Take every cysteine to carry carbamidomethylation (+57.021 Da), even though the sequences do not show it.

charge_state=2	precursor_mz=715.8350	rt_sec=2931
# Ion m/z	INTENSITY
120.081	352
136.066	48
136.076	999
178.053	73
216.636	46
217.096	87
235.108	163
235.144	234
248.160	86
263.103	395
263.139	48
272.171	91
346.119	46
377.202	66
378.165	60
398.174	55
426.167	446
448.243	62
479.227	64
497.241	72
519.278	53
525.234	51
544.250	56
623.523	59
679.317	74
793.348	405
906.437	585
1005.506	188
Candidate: FDYVINCAAETK (prob. 99%)
Modified residues: only the fixed ones | Formula: C63H95N15O21S | Error: +0.5 ppm | Bonds covered: 8 of 11 | Observed mass: 1429.655 Da | Order not shown by the fragments: F1-D2, N6-C7, T11-K12
Peak labels: 248.160: y(2) +TK, 377.202: y(3) +E, 448.243: y(4) +A, 519.278: y(5) +A, 793.348: y(7) +NC, 906.437: y(8) +I, 1005.506: y(9) +V, 263.103: b(2) +FD, 426.167: b(3) +Y, 525.234: b(4) +V, 235.108: a(2), 398.174: a(3), 497.241: a(4), 235.144: int(YV-CO), 263.139: int(YV), 346.119: int(NCA), 378.165: int(DYV), 120.081: imm F, 136.076: imm Y

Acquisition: Sample conditions: organism: Medusavirus; material: purified virus particles; extract: whole virion proteins, tryptic digest; genome: AP018495. Protease used: trypsin. Source instrument: Q Exactive Plus.